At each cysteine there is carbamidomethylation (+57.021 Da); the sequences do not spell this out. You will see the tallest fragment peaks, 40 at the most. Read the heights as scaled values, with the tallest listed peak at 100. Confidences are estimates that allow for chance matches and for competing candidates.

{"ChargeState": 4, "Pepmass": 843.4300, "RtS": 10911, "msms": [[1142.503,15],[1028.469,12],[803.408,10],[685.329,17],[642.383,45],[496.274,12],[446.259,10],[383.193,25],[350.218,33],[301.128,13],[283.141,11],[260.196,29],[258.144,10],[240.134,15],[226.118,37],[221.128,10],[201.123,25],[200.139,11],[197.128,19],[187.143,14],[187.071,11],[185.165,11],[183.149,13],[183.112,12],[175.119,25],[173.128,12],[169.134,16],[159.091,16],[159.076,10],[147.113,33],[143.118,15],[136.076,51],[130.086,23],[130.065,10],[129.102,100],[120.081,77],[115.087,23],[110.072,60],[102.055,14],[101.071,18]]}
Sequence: VLHYGDLDDNPQGEVTFESLQEKIPVADIK with an M+1 precursor
Certainty: high, 90%
Other possibilities: none in contention
Molecular formula: C150H233N37O51 | Theoretical neutral mass: 3368.6776 Da | Cleavages seen: 8 of 29 | Source protein: Engulfment and cell motility protein 2 (ELMO2, Q96JJ3) | Residues: 578-607 | Order taken from the database: V1-H3, Y4-D6, L7-D9, P11-I24, P25-V26, A27-D28
Marked peaks:
| m/z | ion |
|---|---|
| 147.113 | y1 |
| 260.196 | y2 |
| 446.259 | y4 |
| 642.383 | y6 |
| 350.218 | b3 |
| 685.329 | b6 |
| 1028.469 | b9 |
| 1142.503 | b10 |
| 129.102 | y1-H2O |
| 130.086 | y1-NH3 |
| 185.165 | a2 |
| 159.076 | GE-CO internal |
| 169.134 | PV-CO internal |
| 173.128 | VT-CO internal |
| 183.112 | VT-H2O internal |
| 187.071 | GE internal |
| 197.128 | PV internal |
| 201.123 | VT internal |
| 226.118 | PQ internal |
| 240.134 | EK-H2O internal |
| 258.144 | EK internal |
| 283.141 | PQG internal |
| 301.128 | HY internal |
| 383.193 | PVAD internal |
| 496.274 | PVADI internal |
| 101.071 | imm Q |
| 102.055 | imm E |
| 110.072 | imm H |
| 120.081 | imm F |
| 136.076 | imm Y |

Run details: Source species: Homo sapiens. Sample conditions: strain: HUVEC (primary human umbilical vein endothelial cells); material: endothelial cells; extract: cytoplasmic protein fraction; treatment: untreated control; method: Q Exactive, data-dependent acquisition, label-free. The protease used was trypsin. For these spectra the fragmentation method was HCD.